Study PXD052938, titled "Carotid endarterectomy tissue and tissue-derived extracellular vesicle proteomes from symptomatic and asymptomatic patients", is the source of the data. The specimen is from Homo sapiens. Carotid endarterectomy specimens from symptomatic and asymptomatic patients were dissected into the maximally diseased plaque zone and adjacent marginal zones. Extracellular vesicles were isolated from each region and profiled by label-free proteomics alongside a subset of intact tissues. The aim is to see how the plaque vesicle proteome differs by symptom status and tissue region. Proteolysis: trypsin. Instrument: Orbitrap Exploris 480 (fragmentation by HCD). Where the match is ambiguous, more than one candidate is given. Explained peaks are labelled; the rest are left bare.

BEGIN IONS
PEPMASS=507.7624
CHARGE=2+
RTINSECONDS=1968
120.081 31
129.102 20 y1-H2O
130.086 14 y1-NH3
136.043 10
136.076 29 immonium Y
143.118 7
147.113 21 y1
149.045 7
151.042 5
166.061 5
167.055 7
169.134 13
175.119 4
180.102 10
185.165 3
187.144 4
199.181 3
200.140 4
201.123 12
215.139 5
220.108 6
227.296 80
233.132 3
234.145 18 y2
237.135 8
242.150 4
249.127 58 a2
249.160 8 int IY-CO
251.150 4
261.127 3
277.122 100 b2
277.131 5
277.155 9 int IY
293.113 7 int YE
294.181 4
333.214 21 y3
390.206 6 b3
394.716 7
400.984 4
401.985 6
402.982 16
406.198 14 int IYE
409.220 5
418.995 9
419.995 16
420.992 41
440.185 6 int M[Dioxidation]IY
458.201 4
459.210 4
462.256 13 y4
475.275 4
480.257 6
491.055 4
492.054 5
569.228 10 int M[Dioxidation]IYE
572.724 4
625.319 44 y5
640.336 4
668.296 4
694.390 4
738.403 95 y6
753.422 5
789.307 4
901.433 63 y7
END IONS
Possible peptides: {"LM[Dioxidation]IYEVSK": "very likely"}
Mods: dioxidation on M2 | Chemical formula: C45H75N9O15S | Calculated monoisotopic mass: 1013.5103 Da | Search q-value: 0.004 | Protein match: Immunoglobulin lambda variable 2-8 (IGLV2-8, P01709) | Residues: 67-74 | Taxon: Homo sapiens | Neutral mass: 1013.510 Da | Residues whose order the peaks leave open: none